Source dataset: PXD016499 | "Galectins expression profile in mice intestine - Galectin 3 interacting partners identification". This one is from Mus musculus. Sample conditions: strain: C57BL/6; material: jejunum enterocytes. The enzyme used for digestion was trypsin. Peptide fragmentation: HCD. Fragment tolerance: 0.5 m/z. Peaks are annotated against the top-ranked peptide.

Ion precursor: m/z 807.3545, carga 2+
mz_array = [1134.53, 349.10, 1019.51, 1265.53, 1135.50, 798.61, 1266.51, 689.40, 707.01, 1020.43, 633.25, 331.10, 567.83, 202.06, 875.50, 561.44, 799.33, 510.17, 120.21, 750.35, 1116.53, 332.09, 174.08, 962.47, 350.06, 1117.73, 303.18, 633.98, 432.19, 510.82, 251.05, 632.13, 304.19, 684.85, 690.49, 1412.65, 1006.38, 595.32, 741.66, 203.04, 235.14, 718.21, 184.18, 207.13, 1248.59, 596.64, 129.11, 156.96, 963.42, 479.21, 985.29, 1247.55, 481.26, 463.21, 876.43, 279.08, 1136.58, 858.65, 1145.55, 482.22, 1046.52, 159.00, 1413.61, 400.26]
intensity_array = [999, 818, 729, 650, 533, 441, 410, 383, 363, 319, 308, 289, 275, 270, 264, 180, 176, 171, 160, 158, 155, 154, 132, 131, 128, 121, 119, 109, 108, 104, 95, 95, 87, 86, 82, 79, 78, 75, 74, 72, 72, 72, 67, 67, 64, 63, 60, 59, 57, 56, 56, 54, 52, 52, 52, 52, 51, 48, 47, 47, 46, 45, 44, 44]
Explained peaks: 303.18 -> y_2 +RK, 432.19 -> y_3 +E, 561.44 -> y_4 +E, 689.40 -> y_6 +GA, 875.50 -> y_7 +W, 962.47 -> y_8 +S, 1019.51 -> y_9 +G, 510.17 -> y_9++, 1134.53 -> y_10 +N(deam), 567.83 -> y_10++, 1265.53 -> y_11 +M, 633.25 -> y_11++, 1412.65 -> y_12 +F, 707.01 -> y_12++, 750.35 -> y_13++ +S, 202.06 -> b_2 +NS, 349.10 -> b_3 +F, 595.32 -> b_5 +MN(deam), 129.11 -> y_1-H2O, 1116.53 -> y_10-H2O, 1247.55 -> y_11-H2O, 1248.59 -> y_11-NH3, 184.18 -> b_2-H2O, 331.10 -> b_3-H2O, 463.21 -> b_4-NH3, 174.08 -> a_2, 798.61 -> precursor-H2O++, 799.33 -> precursor-NH3++, 120.21 -> immonium F, 159.00 -> immonium W, 350.06 -> b_3 isotope, 690.49 -> y_6 isotope, 876.43 -> y_7 isotope, 963.42 -> y_8 isotope, 1020.43 -> y_9 isotope, 1117.73 -> y_10-H2O isotope, 1135.50 -> y_10 isotope, 1266.51 -> y_11 isotope, 1413.61 -> y_12 isotope
Top candidate: NSFMN(deam)GSWGAEERK 99%
Molecular formula: C68H100N20O24S | Share of listed intensity explained: 84% | Bonds covered: 11 of 13 | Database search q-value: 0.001 | Protein's organism: Mus musculus | Order not fixed by the main ion series: G9-A10, R13-K14